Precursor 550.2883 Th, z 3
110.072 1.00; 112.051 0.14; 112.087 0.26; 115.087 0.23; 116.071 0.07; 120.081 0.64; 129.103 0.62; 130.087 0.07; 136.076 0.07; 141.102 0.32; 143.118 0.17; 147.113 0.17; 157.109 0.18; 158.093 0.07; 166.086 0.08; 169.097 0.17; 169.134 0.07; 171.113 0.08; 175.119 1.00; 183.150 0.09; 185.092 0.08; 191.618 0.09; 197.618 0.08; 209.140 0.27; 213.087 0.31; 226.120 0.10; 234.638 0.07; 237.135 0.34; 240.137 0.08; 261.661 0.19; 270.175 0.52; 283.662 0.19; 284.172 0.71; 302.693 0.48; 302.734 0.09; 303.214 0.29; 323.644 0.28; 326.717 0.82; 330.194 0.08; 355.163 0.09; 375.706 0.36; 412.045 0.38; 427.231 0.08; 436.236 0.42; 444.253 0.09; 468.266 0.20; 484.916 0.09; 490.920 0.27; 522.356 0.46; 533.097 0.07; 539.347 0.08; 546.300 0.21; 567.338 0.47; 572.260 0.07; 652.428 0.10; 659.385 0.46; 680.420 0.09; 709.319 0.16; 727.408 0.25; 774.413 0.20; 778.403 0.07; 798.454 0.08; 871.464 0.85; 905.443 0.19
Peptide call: KRNS(ph)VIPDLNEKR
Certainty: 0.99
Close rivals: -
Mods: phosphorylation on S4; Calculated mass: 1647.8458 Da; Error: -1.6 ppm; Backbone bonds with an ion: 6 of 12; Measured neutral mass: 1647.843 Da
Annotation: 112.09 is imm. R-17; 157.11 is y1-18; 158.09 is y1-17; 175.12 is y1; 234.64 is b4-98^2; 284.17 is b5-98^2; 303.21 is y2; 330.19 is y5^2; 427.23 is y7-18^2; 436.24 is y7^2; 468.27 is b4-98; 546.30 is y4; 567.34 is b5-98; 659.39 is y5; 680.42 is b6-98; 774.41 is y6; 778.40 is b6; 871.46 is y7

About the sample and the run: The sample originates from Neurospora crassa. The instrument in this experiment was Q Exactive.